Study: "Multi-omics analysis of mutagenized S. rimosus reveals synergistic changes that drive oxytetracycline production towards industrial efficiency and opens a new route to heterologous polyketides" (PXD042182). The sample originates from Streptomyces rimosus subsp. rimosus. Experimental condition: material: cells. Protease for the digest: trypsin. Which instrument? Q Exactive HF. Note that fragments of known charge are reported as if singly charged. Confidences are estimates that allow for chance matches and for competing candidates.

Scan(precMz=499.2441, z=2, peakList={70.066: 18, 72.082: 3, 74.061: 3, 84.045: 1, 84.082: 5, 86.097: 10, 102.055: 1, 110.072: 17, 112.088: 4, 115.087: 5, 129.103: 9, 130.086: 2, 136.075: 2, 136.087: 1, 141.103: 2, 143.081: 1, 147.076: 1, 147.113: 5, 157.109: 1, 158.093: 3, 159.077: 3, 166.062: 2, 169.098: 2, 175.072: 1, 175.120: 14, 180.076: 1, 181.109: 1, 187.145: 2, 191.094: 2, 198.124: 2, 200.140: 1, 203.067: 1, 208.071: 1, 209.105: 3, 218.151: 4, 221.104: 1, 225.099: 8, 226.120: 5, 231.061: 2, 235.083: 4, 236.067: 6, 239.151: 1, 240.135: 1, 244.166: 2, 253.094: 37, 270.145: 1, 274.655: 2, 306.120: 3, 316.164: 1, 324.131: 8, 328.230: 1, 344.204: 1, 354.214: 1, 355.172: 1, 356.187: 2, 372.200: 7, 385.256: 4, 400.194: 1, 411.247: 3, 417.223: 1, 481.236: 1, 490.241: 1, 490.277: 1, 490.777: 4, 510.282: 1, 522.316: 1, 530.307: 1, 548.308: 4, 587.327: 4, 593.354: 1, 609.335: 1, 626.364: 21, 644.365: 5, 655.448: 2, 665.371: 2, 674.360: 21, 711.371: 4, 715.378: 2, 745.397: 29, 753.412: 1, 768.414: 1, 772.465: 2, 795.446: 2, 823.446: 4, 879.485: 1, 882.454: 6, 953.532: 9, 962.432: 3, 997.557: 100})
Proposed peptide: DHASGLNAGR [firm, 99%]
Elemental formula: C39H64N16O15; Monoisotopic mass: 996.4737 Da; Explained intensity: 36%; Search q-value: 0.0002; Taxon: Streptomyces rimosus; Neutral mass: 996.474 Da
Ion assignments: y1 +R 175.120 | y4 +NAG 417.223 | y5 +L 530.307 | y6 +G 587.327 | y7 +S 674.360 | y8 +A 745.397 | y9 +H 882.454 | b2 +DH 253.094 | b3 +A 324.131 | y1-H2O 157.109 | y1-NH3 158.093 | y4-NH3 400.194 | b2-H2O 235.083 | b3-H2O 306.120 | a2 225.099 | prec-H2O++ 490.241 | Imm-L/I 86.097 | Imm-H 110.072 | Imm-R-NH3 112.088